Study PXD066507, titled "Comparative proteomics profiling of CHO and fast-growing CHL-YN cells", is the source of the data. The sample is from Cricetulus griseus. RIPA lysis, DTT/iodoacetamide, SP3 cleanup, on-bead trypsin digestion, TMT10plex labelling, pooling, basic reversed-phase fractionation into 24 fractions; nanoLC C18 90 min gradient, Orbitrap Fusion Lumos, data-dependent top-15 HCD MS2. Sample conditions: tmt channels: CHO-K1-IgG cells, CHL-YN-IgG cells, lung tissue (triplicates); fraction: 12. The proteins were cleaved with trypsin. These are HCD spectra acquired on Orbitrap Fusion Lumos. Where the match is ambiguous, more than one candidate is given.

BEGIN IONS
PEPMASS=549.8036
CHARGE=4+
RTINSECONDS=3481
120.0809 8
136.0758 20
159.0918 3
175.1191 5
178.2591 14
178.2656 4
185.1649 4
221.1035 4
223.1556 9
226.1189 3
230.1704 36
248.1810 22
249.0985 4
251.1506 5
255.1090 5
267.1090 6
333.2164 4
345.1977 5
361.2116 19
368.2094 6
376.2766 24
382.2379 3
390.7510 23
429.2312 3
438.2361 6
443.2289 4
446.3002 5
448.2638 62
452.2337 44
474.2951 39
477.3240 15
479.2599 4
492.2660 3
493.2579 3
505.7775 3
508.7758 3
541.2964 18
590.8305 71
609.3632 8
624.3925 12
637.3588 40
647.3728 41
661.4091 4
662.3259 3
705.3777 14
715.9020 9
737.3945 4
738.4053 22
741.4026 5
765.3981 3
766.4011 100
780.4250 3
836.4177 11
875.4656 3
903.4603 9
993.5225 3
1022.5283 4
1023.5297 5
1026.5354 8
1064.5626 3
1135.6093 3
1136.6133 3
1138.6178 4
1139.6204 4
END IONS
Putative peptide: (tmt)-MLYEHIVADDRFTK(tmt) (0.99)
Mods: a TMT 6/10/11-plex tag on the N-terminus and a TMT 6/10/11-plex tag on K14
Theoretical neutral mass: 2195.1815 Da
Error: +1.7 ppm
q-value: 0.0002
Stretches of unproven order: none
Peak labels:
- immonium F, 120.0809
- immonium Y, 136.0758
- int HI-CO, 223.1556
- tag ion, 230.1704
- int EH-H2O, 249.0985
- int HI, 251.1506
- int EH, 267.1090
- a1, 333.2164
- b1, 361.2116
- y1, 376.2766
- y4-NH3 2+, 382.2379
- y4 2+, 390.7510
- b5-H2O 2+, 443.2289
- a2, 446.3002
- y5 2+, 448.2638
- b5 2+, 452.2337
- b2, 474.2951
- y2, 477.3240
- int EHIV, 479.2599
- y6 2+, 505.7775
- b6 2+, 508.7758
- y7 2+, 541.2964
- y8 2+, 590.8305
- a3, 609.3632
- y3, 624.3925
- b3, 637.3588
- y9 2+, 647.3728
- y10 2+, 715.9020
- a4, 738.4053
- b4, 766.4011
- y11 2+, 780.4250
- a5, 875.4656
- b5, 903.4603
- y6-NH3, 993.5225
- y7-NH3, 1064.5626